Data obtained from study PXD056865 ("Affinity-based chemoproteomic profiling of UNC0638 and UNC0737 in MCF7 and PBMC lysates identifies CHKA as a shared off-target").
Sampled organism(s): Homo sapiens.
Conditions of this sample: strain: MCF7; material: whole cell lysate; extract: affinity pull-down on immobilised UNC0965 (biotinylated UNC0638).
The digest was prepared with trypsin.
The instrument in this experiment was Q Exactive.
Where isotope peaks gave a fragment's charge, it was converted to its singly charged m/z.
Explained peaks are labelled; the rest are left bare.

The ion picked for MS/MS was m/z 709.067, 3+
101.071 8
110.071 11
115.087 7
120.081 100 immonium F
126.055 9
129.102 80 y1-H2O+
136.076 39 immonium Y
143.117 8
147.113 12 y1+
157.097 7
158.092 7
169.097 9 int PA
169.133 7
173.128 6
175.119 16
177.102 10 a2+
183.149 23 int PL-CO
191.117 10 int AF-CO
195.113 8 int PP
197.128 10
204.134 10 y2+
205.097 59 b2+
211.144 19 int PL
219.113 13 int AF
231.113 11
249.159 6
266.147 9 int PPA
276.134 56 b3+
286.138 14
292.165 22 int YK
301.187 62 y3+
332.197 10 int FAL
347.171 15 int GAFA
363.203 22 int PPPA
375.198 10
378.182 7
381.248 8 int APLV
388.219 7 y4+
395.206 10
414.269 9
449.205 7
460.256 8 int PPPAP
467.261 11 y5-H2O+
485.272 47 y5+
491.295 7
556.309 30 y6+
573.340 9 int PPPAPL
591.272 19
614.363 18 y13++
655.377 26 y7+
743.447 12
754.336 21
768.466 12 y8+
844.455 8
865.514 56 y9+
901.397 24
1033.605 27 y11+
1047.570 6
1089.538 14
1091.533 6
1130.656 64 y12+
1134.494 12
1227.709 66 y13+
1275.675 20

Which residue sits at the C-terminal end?
Lysine, symbol K.

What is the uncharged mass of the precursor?
2124.179 Da, found by subtracting 1.00728 from the m/z and multiplying the difference by 3.

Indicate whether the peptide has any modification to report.
No modifications to list.

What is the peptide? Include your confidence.
#1 FGAFALYKPPPAPLVAPSPGK - 98%

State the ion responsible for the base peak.
The annotation at m/z 120.081 is immonium F, which stands for the immonium ion of phenylalanine.